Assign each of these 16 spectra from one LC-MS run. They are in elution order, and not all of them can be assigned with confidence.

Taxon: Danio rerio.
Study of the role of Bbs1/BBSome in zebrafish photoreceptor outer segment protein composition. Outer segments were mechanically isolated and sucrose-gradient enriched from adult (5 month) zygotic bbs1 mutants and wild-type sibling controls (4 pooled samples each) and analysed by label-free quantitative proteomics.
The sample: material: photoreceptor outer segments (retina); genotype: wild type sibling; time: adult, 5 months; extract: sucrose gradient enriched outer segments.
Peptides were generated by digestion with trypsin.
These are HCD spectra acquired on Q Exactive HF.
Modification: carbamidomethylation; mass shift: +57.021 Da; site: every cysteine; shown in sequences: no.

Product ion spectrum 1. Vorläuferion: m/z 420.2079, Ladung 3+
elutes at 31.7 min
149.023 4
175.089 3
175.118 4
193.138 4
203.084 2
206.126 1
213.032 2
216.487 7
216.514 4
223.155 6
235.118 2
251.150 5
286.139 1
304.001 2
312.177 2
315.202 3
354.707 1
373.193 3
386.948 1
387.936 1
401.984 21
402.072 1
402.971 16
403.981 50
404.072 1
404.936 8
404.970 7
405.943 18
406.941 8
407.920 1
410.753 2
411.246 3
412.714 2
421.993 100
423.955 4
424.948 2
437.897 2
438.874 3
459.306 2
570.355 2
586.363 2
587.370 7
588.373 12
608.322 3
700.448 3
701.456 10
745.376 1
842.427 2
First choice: MAVDPHSLSSSK
Match probability: 0.90
Elemental formula: C52H87N15O19S
Theoretical neutral mass: 1257.6023 Da
Bonds covered: 4 of 11
Protein match: Calbindin 2, (Calretinin) (calb2b, Q6PC56)
Identified fragments:
a2: 175.089
b2: 203.084
y7++: 373.193
y8-H2O++: 412.714
y6: 608.322
y7: 745.376
y8: 842.427

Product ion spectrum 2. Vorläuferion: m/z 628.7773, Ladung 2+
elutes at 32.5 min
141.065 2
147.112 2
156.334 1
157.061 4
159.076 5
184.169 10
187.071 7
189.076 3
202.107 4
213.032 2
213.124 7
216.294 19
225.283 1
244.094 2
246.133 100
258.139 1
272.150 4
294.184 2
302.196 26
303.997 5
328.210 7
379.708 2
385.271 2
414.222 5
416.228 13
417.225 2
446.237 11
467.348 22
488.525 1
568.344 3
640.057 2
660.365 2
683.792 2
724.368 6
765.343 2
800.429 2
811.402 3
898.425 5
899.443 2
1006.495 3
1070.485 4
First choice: GEGDSSPSM[Oxidation]VFK
Match probability: 0.90
Elemental formula: C52H81N13O21S
Theoretical neutral mass: 1255.5391 Da
Bonds covered: 7 of 11
Protein match: Neural cell adhesion molecule 1b isoform X1 (ncam1b, A0A8M3B0V3)
Identified fragments:
y1: 147.112
a2: 159.076
b2: 187.071
b3: 244.094
y2: 294.184
y6: 724.368
y7: 811.402
y8: 898.425
y10: 1070.485

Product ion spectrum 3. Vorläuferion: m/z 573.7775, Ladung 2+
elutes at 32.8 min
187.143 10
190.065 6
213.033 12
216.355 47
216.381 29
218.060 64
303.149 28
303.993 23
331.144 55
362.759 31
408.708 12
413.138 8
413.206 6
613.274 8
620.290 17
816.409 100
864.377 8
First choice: CGIPVTDAEGK
Match probability: 0.90
Elemental formula: C47H79N13O18S
Theoretical neutral mass: 1145.5387 Da
Bonds covered: 3 of 10
Protein match: Sidoreflexin (sfxn3, A1L257)
Identified fragments:
a2: 190.065
b2: 218.060
a3: 303.149
b3: 331.144
y8++: 408.708
internal PVTD: 413.206
y6: 620.290
y8: 816.409

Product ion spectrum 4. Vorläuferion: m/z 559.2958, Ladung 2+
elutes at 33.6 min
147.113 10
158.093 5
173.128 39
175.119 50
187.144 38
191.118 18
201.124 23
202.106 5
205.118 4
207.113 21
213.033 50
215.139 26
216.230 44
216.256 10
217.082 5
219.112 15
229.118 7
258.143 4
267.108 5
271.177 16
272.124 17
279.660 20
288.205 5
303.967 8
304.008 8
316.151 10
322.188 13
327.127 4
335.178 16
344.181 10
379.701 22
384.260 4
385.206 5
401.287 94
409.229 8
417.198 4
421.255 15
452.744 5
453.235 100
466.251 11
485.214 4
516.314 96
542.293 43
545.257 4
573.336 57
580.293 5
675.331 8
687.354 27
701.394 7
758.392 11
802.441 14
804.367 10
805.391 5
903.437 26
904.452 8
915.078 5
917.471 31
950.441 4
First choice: SLDTQPSLTR
Match probability: 0.99
Elemental formula: C46H80N14O18
Theoretical neutral mass: 1116.5775 Da
Bonds covered: 5 of 9
Protein match: Acyl-coenzyme A diphosphatase NUDT19 isoform X1 (nudt19, A0AC58G0J5)
Identified fragments:
y1-NH3: 158.093
a2: 173.128
y1: 175.119
b2: 201.124
b3: 316.151
b4: 417.198
b5: 545.257
y5: 573.336
y6: 701.394
y7: 802.441
y8: 917.471

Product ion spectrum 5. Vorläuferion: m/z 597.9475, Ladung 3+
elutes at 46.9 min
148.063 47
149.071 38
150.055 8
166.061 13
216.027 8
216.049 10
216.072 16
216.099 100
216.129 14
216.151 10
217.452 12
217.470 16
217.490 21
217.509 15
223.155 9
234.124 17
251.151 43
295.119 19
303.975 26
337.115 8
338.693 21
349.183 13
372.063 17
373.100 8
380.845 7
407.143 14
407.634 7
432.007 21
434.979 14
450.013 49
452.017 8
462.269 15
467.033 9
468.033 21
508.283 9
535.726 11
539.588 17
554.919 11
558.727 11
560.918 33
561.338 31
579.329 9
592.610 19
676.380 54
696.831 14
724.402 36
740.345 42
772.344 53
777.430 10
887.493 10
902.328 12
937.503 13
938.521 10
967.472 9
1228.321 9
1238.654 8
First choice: HNNCM[Oxidation]ASALTPAIYGR
Match probability: 0.90
Elemental formula: C74H118N24O24S2
Theoretical neutral mass: 1790.8192 Da
Bonds covered: 6 of 15
Protein match: Creatine kinase S-type, mitochondrial isoform X2 (ckmt2b, A0AC58JL81)
Identified fragments:
b5++: 337.115
y6++: 338.693
b7-H2O++: 407.143
b7-NH3++: 407.634
y4: 508.283
b10++: 558.727
y5: 579.329
y6: 676.380
b14-NH3++: 772.344
y7: 777.430
b8: 902.328
Likely also present: LHSGM[Oxidation]FDEHYVLSSR, charge 3, m/z 598.61; its peaks: b2 251.151, y3 349.183, y4 462.269, y5 561.338, y6 724.402

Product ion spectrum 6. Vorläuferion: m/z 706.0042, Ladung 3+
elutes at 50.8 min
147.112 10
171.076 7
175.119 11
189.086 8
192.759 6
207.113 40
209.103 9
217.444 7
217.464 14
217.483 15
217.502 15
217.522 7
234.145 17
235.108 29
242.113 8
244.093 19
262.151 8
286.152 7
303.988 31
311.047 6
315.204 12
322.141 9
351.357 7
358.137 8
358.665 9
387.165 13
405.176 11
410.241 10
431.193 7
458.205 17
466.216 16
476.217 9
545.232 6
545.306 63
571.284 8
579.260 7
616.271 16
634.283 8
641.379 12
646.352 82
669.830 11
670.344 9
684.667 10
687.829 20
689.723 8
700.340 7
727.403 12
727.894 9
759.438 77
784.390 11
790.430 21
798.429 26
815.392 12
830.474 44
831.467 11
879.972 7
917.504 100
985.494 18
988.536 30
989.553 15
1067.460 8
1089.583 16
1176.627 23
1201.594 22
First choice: DRVEAVNM[Oxidation]AEGIVHDTESK
Match probability: 0.90
Elemental formula: C86H142N26O34S
Theoretical neutral mass: 2114.9902 Da
Bonds covered: 10 of 18
Protein match: Stress-70 protein, mitochondrial (hspa9, Q5XJ12)
Identified fragments:
y1: 147.112
y2: 234.145
b4-NH3++: 242.113
y6++: 358.665
b8++: 466.216
b5: 571.284
y5: 579.260
b6: 670.344
prec-CH4SO+++: 684.667
prec-NH3+++: 700.340
b7: 784.390
y7: 815.392
y9: 985.494

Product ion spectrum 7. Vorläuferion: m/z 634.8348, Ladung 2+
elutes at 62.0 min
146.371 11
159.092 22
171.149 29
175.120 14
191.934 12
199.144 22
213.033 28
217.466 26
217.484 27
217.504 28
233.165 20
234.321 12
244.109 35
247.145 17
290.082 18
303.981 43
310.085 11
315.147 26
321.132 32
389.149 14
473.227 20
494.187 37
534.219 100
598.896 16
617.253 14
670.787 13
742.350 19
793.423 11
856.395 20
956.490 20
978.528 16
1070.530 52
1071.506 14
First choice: VVTLNQEYFR
Match probability: 0.90
Elemental formula: C58H89N15O17
Theoretical neutral mass: 1267.6561 Da
Bonds covered: 4 of 9
Protein match: Small ribosomal subunit protein mS34 isoform X1 (mrps34, A0AC58IZU3)
Identified fragments:
a2: 171.149
y1: 175.120
b2: 199.144
y5: 742.350
y6: 856.395
y8: 1070.530

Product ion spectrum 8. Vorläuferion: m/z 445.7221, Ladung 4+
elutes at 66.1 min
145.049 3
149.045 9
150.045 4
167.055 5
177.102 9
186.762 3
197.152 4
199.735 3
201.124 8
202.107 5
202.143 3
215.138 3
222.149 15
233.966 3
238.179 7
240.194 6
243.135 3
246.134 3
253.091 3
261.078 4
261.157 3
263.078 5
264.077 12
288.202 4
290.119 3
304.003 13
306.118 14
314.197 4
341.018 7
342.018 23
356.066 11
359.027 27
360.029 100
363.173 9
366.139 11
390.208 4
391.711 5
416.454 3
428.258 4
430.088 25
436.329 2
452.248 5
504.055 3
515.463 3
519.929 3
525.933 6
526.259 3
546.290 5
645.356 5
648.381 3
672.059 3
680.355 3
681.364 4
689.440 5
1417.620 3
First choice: GFDHLEGLEHVEEIR
Match probability: 0.90
Elemental formula: C78H118N22O26
Theoretical neutral mass: 1778.8588 Da
Bonds covered: 5 of 14
Protein match: ATP synthase subunit s, mitochondrial (dmac2l, Q7ZV27)
Identified fragments:
a2: 177.102
y2: 288.202
y6++: 391.711
y13+++: 525.933
y4: 546.290
y5: 645.356

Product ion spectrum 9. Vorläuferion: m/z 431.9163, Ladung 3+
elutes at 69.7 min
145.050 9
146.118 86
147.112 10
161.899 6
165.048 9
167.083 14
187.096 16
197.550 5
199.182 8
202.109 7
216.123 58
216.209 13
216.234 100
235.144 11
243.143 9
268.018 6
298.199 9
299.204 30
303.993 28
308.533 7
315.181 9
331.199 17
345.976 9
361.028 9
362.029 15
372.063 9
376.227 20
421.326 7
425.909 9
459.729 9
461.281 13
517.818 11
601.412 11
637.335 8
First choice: QMLGIHGLLPSK
Match probability: 0.90
Elemental formula: C58H100N16O15S
Theoretical neutral mass: 1292.7275 Da
Bonds covered: 5 of 11
Protein match: NAD-dependent malic enzyme, mitochondrial isoform X1 (me2, A0AC58JIG3)
Identified fragments:
y1: 147.112
y3: 331.199
y7++: 376.227
prec-H2O+++: 425.909
y9++: 461.281
y10++: 517.818

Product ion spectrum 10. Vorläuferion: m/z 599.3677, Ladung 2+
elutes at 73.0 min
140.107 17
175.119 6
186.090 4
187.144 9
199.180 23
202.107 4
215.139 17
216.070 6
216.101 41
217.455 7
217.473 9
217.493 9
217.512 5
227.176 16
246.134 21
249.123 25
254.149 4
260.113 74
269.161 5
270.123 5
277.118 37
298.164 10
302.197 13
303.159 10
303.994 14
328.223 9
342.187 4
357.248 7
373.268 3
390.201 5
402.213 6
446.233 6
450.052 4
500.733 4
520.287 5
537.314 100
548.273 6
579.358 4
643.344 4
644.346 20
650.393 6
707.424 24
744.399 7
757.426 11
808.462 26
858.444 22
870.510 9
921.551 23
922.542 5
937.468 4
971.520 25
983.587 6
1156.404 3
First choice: TLILIGAQGVGR
Match probability: 0.90
Elemental formula: C53H96N16O15
Theoretical neutral mass: 1196.7241 Da
Bonds covered: 5 of 11
Protein match: MAGUK p55 subfamily member 6b isoform X1 (pals2b, A0A8M2BHB1)
Identified fragments:
y1: 175.119
a2: 187.144
b2: 215.139
b3: 328.223
y7: 644.346
y8: 757.426
y9: 870.510
y10: 983.587

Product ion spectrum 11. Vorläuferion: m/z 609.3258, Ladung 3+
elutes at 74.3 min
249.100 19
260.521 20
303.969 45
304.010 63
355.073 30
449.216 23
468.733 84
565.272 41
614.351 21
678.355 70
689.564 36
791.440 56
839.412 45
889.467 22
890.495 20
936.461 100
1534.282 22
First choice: EAHNIIIVPGYGLCAAK
Match probability: 0.90
Elemental formula: C82H132N22O23S
Theoretical neutral mass: 1824.9556 Da
Bonds covered: 6 of 16
Protein match: NAD(P) transhydrogenase, mitochondrial isoform X1 (nnt, A0AC58I8H8)
Identified fragments:
y4: 449.216
y9++: 468.733
b5: 565.272
b6: 678.355
b7: 791.440
y8: 839.412
y9: 936.461

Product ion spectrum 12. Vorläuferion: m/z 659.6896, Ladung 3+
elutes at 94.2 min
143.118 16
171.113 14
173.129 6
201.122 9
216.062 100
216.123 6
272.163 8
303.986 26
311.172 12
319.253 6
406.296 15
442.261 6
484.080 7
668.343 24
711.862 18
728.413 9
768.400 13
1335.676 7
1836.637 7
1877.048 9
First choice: GLTGLLSPVNFLDHTQHK
Match probability: 0.90
Elemental formula: C89H141N25O26
Theoretical neutral mass: 1976.0480 Da
Bonds covered: 5 of 17
Protein match: Receptor for retinol uptake stra6 (stra6, F1RAX4)
Identified fragments:
a2: 143.118
b2: 171.113
b3: 272.163
b4-H2O: 311.172
b5: 442.261
y11++: 668.343
y12++: 711.862
y13++: 768.400
y11: 1335.676

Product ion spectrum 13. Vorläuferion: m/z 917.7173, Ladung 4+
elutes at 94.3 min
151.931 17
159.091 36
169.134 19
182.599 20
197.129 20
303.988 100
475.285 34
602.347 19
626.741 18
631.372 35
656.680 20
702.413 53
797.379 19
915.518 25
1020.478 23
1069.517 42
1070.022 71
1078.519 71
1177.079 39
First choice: LGIHASSFNGYILGEHGDTSVPVWSGANVAGVSLQK
Match probability: 0.60
Identified fragments:
W immonium: 159.091
internal VP-CO: 169.134
internal VP: 197.129
y4: 475.285
y6: 631.372
y7: 702.413
y9: 915.518
b20-NH3++: 1020.478
b21-H2O++: 1069.517
b21-NH3++: 1070.022
b21++: 1078.519

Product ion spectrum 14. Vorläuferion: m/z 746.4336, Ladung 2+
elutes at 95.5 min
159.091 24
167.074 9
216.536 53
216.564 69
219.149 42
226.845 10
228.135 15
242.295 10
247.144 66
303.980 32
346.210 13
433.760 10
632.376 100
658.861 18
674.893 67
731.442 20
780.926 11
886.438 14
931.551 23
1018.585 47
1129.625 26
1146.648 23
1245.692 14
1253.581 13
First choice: VFVQSSIVPQFLK
Match probability: 0.99
Elemental formula: C72H114N16O18
Theoretical neutral mass: 1490.8497 Da
Bonds covered: 6 of 12
Protein match: 4-trimethylaminobutyraldehyde dehydrogenase B (aldh9a1b, Q802W2)
Identified fragments:
a2: 219.149
internal VQ: 228.135
b2: 247.144
b3: 346.210
y5: 632.376
y6: 731.442
y8: 931.551
y9: 1018.585
y10-NH3: 1129.625
y10: 1146.648

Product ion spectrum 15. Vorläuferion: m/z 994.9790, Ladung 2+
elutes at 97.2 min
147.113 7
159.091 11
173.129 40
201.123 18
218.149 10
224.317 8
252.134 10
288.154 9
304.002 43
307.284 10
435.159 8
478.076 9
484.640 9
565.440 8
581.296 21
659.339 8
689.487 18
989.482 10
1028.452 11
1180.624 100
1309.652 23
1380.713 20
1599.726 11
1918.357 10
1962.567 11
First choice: SLSSSM[Oxidation]AEPEFLLTDFAK
Match probability: 0.90
Elemental formula: C88H137N19O31S
Theoretical neutral mass: 1987.9449 Da
Bonds covered: 8 of 17
Protein match: E1 ubiquitin-activating enzyme (uba1, A0A8M2B975)
Identified fragments:
y1: 147.113
a2: 173.129
b2: 201.123
y2: 218.149
b3: 288.154
y5: 581.296
y10: 1180.624
y11: 1309.652
y12: 1380.713

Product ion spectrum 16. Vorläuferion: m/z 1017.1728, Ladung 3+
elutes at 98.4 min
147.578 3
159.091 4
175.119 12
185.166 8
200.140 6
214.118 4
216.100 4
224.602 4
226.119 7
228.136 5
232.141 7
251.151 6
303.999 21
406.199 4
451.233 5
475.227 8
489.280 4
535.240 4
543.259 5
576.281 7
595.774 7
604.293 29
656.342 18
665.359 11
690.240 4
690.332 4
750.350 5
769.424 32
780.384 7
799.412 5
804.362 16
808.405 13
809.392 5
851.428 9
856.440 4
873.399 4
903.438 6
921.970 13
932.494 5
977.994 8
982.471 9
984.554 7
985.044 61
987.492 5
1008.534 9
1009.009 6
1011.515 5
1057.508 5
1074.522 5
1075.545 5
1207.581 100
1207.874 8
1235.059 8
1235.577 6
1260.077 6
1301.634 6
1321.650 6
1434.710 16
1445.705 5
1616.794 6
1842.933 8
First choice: HLEYLISTTNETNVNIPQMADTLFER
Match probability: 0.99
Elemental formula: C133H209N35O45S
Theoretical neutral mass: 3048.4863 Da
Bonds covered: 13 of 25
Identified fragments:
y1: 175.119
internal NI-CO: 200.140
internal NV: 214.118
internal TN: 216.100
y3++: 226.119
internal NI: 228.136
b2: 251.151
internal LEY: 406.199
y3: 451.233
b4: 543.259
y10-NH3++: 595.774
y10++: 604.293
b5: 656.342
y5: 665.359
b13-NH3++: 750.350
b6: 769.424
y6: 780.384
b14++: 808.405
y7: 851.428
b16++: 921.970
y8: 982.471
y10: 1207.581
b11: 1301.634
y12: 1434.710
b16: 1842.933